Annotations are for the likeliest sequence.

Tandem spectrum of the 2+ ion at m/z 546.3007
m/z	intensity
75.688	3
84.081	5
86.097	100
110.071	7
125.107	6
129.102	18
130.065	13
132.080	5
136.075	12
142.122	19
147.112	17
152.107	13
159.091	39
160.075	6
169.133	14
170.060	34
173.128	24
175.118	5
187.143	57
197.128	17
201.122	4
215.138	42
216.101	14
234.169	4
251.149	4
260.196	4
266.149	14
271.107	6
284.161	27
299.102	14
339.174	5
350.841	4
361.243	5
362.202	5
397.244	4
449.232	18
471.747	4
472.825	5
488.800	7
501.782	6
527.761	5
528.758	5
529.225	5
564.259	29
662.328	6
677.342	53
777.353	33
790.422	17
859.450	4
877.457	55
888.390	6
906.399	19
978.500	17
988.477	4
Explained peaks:
ion	m/z
y1+ +K	147.112
y3+ +NT	362.202
y4+ +S	449.232
y5+ +D	564.259
y6+ +I	677.342
y6++	339.174
y7+ +I	790.422
y8+ +S	877.457
y9+ +T	978.500
b2+ +LT	215.138
y1-H2O+	129.102
y8-H2O+	859.450
b2-H2O+	197.128
b3-H2O+	284.161
b4-H2O+	397.244
a2+	187.143
internal SI-CO	173.128
internal SI	201.122
Imm-K-NH3	84.081
Imm-L/I	86.097
Suggested sequence: LTSIIDSNTK, 99%
Elemental formula: C46H82N12O18 | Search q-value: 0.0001 | From protein: Styryl dye vacuolar localization protein 3 (SVL3, Q03088) | Order not fixed by the main ion series: N8-T9

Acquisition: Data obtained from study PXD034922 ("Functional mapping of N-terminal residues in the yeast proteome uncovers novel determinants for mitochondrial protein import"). The sample under study is from Saccharomyces cerevisiae. The enzyme used for digestion was trypsin. Peptides were fragmented with HCD and the spectra were recorded on Q Exactive.